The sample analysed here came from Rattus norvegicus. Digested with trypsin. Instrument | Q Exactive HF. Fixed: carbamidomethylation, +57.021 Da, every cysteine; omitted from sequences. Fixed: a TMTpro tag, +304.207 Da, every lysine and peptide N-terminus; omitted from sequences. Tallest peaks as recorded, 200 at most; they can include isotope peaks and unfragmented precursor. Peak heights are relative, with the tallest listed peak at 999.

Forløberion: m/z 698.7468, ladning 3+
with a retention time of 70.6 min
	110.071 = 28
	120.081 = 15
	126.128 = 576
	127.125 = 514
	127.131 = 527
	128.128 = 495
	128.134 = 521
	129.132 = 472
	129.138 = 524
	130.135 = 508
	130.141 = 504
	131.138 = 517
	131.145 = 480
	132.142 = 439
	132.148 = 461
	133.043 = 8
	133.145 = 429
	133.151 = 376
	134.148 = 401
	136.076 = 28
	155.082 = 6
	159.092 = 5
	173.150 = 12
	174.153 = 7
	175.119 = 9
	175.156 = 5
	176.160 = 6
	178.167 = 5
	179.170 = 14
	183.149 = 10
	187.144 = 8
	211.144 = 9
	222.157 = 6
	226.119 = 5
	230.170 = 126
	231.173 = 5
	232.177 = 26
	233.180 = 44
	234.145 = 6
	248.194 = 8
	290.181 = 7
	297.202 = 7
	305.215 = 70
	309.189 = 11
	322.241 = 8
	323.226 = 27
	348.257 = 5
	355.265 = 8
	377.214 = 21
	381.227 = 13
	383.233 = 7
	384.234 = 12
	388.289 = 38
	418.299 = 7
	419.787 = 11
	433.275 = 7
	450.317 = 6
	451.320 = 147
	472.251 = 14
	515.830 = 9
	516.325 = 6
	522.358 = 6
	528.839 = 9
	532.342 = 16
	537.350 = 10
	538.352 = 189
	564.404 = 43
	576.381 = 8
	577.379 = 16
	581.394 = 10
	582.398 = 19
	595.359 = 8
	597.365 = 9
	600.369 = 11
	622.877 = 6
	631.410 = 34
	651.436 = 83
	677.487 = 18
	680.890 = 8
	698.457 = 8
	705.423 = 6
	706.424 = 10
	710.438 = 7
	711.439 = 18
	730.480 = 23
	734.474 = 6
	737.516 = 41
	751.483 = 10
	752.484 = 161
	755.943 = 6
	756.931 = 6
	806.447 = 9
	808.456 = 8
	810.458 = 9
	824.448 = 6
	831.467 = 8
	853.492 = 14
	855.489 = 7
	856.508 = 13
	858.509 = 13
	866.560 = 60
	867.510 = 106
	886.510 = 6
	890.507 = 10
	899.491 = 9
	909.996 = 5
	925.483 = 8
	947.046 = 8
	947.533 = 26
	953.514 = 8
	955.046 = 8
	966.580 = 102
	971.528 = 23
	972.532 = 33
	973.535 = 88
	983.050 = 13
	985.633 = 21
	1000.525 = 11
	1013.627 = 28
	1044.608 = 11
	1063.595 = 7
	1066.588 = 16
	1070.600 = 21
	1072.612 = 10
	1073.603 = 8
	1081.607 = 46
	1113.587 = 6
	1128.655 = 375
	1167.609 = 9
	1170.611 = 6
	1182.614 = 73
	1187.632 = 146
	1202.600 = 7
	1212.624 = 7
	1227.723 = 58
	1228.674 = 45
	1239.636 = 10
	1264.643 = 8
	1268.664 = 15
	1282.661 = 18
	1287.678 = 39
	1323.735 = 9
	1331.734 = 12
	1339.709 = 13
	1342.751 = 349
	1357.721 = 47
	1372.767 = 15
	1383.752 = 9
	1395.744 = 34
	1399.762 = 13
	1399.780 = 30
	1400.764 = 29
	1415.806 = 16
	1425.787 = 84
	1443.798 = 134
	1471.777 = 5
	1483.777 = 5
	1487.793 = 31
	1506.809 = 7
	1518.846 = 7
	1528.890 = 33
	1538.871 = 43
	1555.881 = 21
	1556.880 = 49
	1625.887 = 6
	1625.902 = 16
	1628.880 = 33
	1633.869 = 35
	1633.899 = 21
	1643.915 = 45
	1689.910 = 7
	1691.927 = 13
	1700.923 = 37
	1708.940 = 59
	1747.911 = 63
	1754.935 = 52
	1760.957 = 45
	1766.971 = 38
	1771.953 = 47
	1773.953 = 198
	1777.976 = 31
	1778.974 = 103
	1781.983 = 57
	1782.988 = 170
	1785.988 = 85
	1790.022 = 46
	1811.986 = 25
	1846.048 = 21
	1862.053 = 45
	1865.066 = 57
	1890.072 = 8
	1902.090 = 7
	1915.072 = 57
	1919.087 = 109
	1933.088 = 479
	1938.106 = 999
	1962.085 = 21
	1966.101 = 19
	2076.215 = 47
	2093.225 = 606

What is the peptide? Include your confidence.
KEFDVDTLSK (99%)

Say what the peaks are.
m/z 451.32: y1
m/z 538.35: y2
m/z 651.44: y3
m/z 752.48: y4
m/z 867.51: y5
m/z 966.58: y6
m/z 1081.61: y7
m/z 1228.67: y8
m/z 1357.72: y9
m/z 737.52: b1
m/z 866.56: b2
m/z 1013.63: b3
m/z 1128.66: b4
m/z 1227.72: b5
m/z 1342.75: b6
m/z 1443.80: b7
m/z 1556.88: b8
m/z 1643.92: b9
m/z 734.47: y4-H2O
m/z 1063.60: y7-H2O
m/z 1339.71: y9-H2O
m/z 1425.79: b7-H2O
m/z 1538.87: b8-H2O
m/z 1625.90: b9-H2O
m/z 985.63: a3
m/z 1415.81: a7
m/z 1528.89: a8
m/z 120.08: immonium F
m/z 305.22: whole tag
m/z 126.13: reporter ion
m/z 127.13: reporter ion
m/z 127.13: reporter ion
m/z 128.13: reporter ion
m/z 128.13: reporter ion
m/z 129.13: reporter ion
m/z 129.14: reporter ion
m/z 130.14: reporter ion
m/z 130.14: reporter ion
m/z 131.14: reporter ion
m/z 131.15: reporter ion
m/z 132.14: reporter ion
m/z 132.15: reporter ion
m/z 133.15: reporter ion
m/z 133.15: reporter ion
m/z 134.15: reporter ion